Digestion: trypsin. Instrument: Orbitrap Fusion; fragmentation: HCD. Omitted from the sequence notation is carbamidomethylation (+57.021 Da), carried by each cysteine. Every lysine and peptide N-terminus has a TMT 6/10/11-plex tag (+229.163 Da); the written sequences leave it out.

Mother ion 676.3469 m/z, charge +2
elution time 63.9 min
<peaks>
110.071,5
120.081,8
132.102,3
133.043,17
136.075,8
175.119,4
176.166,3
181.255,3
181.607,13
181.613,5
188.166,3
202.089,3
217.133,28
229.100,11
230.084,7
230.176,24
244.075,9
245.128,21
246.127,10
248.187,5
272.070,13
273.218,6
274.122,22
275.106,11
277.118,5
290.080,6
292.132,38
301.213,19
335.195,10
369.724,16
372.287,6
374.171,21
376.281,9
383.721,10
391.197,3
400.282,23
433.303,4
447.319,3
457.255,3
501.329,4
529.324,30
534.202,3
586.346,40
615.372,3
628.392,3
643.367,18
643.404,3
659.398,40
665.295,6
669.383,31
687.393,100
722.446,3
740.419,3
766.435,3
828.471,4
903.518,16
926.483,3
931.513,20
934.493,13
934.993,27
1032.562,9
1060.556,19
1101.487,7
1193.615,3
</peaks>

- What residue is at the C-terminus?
  Leucine or isoleucine, i.e. L/I.

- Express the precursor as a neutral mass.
  The neutral mass is 1350.679 Da, from (m/z − 1.00728) × 2.

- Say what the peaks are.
  y1	132.102
y2	292.132
y5	665.295
b1	301.213
b2	400.282
b3	529.324
b4	586.346
b5	687.393
b7	931.513
b8	1060.556
y2-H2O	274.122
b5-H2O	669.383
b6-H2O	766.435
a1	273.218
a2	372.287
a3	501.329
a5	659.398
a7	903.518
a8	1032.562
internal PF-CO	217.133
internal PF	245.128
internal EC-H2O	272.070
internal FE	277.118
internal EC	290.080
internal PFE	374.171
internal PFEC	534.202
Imm-F	120.081
Imm-C(cam)	133.043

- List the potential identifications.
  #1 AVEGTPFECL [99%]